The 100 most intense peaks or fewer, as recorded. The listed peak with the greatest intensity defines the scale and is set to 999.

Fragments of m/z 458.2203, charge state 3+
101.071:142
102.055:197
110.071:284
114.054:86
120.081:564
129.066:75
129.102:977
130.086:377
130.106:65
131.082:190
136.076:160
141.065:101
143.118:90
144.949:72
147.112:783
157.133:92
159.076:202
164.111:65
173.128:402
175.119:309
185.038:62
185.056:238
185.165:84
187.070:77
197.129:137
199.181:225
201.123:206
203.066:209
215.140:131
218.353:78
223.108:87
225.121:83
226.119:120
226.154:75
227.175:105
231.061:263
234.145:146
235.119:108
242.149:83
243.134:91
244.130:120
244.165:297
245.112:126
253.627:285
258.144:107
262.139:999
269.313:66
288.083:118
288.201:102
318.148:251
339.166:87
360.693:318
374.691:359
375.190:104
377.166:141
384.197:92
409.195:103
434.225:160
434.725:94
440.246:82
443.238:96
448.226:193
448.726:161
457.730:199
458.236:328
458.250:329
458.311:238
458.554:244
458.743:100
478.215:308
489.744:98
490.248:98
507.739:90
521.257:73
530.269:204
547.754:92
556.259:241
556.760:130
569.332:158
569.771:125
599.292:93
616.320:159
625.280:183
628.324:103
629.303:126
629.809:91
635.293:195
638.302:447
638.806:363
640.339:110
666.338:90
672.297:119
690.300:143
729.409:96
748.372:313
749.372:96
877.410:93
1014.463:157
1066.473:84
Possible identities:
  PHRDELFTDDK [99%]
Chemical formula: C59H89N17O21 | Explained intensity: 52% | Bonds covered: 9 of 10 | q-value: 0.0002 | Protein: Carnitine O-palmitoyltransferase 2, mitochondrial (CPT2, Q2KJB7) | Location: 229-239 | Organism: Bos taurus | Stretches of unproven order: R3-D4
Labelled peaks:
mz,ion
102.055,imm(E)
110.071,imm(H)
120.081,imm(F)
129.102,y1-H2O
130.086,y1-NH3
130.106,y1-H2O isotope
147.112,y1
203.066,int. DD-CO
215.140,int. EL-CO
225.121,int. EL-H2O
231.061,int. DD
235.119,b2
243.134,int. EL
244.130,y2-H2O
245.112,y2-NH3
253.627,b4^2+
262.139,y2
318.148,b5^2+
374.691,b6^2+
375.190,b6^2+ isotope
377.166,y3
409.195,int. HRD
448.226,b7^2+
448.726,b7^2+ isotope
478.215,y4
489.744,b8-H2O^2+
490.248,b8-H2O^2+ isotope
547.754,b9-NH3^2+
556.259,b9^2+
556.760,b9^2+ isotope
569.771,y9^2+
625.280,y5
635.293,b5
638.302,y10^2+
638.806,y10^2+ isotope
748.372,b6
749.372,b6 isotope

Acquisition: The sample was sourced from Bos taurus. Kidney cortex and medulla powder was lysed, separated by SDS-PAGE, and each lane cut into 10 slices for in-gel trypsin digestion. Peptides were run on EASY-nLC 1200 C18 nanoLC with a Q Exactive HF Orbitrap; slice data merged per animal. The sample: strain: German Holstein; material: kidney cortex and medulla; medium: total mixed ration, 15% crude protein. Proteins were proteolysed with trypsin. Instrument used: Q Exactive HF.